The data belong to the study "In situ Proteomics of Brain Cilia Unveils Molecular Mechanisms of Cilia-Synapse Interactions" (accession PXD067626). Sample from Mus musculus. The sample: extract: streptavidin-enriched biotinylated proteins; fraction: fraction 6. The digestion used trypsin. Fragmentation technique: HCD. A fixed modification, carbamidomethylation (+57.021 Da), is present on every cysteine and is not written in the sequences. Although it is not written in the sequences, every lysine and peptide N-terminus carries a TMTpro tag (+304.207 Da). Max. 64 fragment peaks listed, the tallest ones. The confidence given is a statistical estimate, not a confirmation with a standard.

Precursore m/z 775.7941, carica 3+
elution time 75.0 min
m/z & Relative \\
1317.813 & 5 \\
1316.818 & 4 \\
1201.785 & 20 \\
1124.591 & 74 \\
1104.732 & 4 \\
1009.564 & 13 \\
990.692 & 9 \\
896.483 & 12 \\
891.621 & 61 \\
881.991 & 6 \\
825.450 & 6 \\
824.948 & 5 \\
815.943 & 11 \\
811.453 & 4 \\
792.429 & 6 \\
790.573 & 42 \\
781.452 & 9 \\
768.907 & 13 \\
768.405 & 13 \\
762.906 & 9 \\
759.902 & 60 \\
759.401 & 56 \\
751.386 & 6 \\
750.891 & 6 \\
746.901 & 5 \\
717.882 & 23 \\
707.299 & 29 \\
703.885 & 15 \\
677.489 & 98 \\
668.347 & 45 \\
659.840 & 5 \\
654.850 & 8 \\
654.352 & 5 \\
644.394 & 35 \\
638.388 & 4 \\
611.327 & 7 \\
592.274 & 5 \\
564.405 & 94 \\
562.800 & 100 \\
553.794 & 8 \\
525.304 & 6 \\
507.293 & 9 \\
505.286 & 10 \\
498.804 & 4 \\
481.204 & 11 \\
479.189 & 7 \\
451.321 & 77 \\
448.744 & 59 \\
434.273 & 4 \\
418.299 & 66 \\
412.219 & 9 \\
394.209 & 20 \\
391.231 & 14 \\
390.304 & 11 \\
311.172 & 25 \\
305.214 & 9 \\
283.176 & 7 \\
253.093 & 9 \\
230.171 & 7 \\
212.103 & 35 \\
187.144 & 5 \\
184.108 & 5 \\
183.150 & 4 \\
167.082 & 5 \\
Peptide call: IPEHDLDPNVTIILK, very high
Molecular formula: C94[13C]14H179N21[15N]4O30
Theoretical neutral mass: 2324.3601 Da
Matched intensity: 90%
Bond coverage: 13 of 14
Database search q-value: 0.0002
Source protein: Ribosome-binding protein 1 (Rrbp1, Q99PL5)
Protein's organism: Mus musculus
Neutral mass: 2324.360 Da
Residues whose order the peaks leave open: P2-E3
Marked peaks: b7++ at 562.800, y3+ at 677.489, y2+ at 564.405, y1+ at 451.321, b7+ at 1124.591, b1+ at 418.299, y5+ at 891.621, b11-H2O++ isotope at 759.902, b5++ at 448.744, b11-H2O++ at 759.401, b9++ at 668.347, y4+ at 790.573, internal PN at 212.103, b3+ at 644.394, internal PEHDLD at 707.299, internal PNV at 311.172, b10++ at 717.882, y8+ at 1201.785, b4++ at 391.231, b11++ isotope at 768.907, b6+ at 1009.564, b11++ at 768.405, b5+ at 896.483, internal HDLD at 481.204, a1+ at 390.304, b12-H2O++ at 815.943, b6++ at 505.286, y6+ at 990.692, internal PNVT at 412.219, b4+ at 781.452, internal HD at 253.093, cleaved tag at 305.214, b7-H2O++ at 553.794, b8++ at 611.327, internal PEHD at 479.189, b12++ isotope at 825.450, internal PNVTI at 525.304, b9-NH3++ at 659.840, internal PEHDL at 592.274, internal PN-CO at 184.108, y9+ isotope at 1317.813, b12++ at 824.948, internal PNVTII at 638.388, y9+ at 1316.818, y7+ at 1104.732